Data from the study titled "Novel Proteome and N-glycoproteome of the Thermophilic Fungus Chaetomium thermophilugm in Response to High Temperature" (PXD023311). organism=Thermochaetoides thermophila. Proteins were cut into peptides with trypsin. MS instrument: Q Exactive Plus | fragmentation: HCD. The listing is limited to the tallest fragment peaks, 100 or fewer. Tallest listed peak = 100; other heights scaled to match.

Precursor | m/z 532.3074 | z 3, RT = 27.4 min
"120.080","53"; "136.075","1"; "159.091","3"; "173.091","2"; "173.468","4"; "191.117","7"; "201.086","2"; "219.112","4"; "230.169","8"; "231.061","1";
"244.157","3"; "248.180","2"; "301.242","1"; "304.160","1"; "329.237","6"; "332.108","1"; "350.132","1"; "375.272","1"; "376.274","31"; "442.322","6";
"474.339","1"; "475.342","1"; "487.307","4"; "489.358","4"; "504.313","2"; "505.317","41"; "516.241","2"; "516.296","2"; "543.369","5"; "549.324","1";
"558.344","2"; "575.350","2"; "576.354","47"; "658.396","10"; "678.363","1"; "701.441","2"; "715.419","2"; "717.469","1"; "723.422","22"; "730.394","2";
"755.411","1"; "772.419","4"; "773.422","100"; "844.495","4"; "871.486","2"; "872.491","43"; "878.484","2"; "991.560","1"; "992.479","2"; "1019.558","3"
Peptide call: [TMT6plex]-VLTDDVFAEK[TMT6plex]
Probability correct: 99%
Competing matches: nothing close
Modifications: a TMT 6/10/11-plex tag on the N-terminus and a TMT 6/10/11-plex tag on K10 | Formula: C67[13C]8H121N13[15N]2O22 | Theoretical neutral mass: 1593.9020 Da | Mass error: -1.0 ppm | Explained intensity: 90% | Bonds covered: 9 of 9 | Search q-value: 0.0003 | Order not fixed by the main ion series: none
Ions assigned:
120.080,imm. F
173.091,internal AE-CO
191.117,internal FA-CO
201.086,internal AE
219.112,internal FA
230.169,intact tag
231.061,internal DD
244.157,y2-H2O(2+)
301.242,a1
329.237,b1
332.108,internal TDD
376.274,y1
442.322,b2
487.307,y2-H2O
505.317,y2
543.369,b3
558.344,y3-H2O
576.354,y3
658.396,b4
723.422,y4
755.411,b5-H2O
773.422,b5
844.495,a6
872.491,b6
991.560,a7
1019.558,b7